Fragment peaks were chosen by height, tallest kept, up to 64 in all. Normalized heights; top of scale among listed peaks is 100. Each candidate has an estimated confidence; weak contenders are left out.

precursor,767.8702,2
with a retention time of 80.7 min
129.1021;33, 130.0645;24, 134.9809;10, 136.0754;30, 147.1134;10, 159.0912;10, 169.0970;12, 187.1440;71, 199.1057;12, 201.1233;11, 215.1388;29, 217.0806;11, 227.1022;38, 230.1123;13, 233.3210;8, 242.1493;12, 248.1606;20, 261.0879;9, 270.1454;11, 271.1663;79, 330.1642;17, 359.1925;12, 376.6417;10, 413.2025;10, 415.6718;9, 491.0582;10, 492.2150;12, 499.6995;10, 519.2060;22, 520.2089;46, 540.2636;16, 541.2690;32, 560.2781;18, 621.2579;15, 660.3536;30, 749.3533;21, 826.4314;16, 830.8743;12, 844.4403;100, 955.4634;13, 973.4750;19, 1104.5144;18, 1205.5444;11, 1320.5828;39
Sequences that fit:
1) TIDTMEPSPESLSK - secure, 99%
Theoretical neutral mass: 1533.7232 Da
Measured neutral mass: 1533.726 Da
Cleavage: one end was not made by the enzyme
Order taken from the database: T1-I2, P7-S8, P9-S13
Fragment matches: 844.4403 -> y8 | 187.1440 -> a2 | 1320.5828 -> y12 | 129.1021 -> y1-H2O | 660.3536 -> y6 | 215.1388 -> b2 | 973.4750 -> y9 | 1104.5144 -> y10 | 330.1642 -> b3 | 826.4314 -> y8-H2O | 955.4634 -> y9-H2O | 413.2025 -> b4-H2O | 147.1134 -> y1

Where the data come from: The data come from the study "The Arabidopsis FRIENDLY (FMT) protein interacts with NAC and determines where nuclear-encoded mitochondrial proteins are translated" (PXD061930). Organism(s): Arabidopsis thaliana. Seedlings grown 8 days in liquid medium, labelled 6 h with 100 µM biotin (optionally 1 h cycloheximide pre-treatment); streptavidin purification of biotinylated proteins, on-bead trypsin digestion; EASY-nLC 1000 with Q Exactive Plus. The sample: material: seedlings; time: 8 days growth, 6 h biotin labelling; medium: liquid medium; extract: streptavidin-purified biotinylated proteins, on-bead trypsin digest. For digestion, trypsin was used. The mass spectrometer used for acquisition was Q Exactive Plus.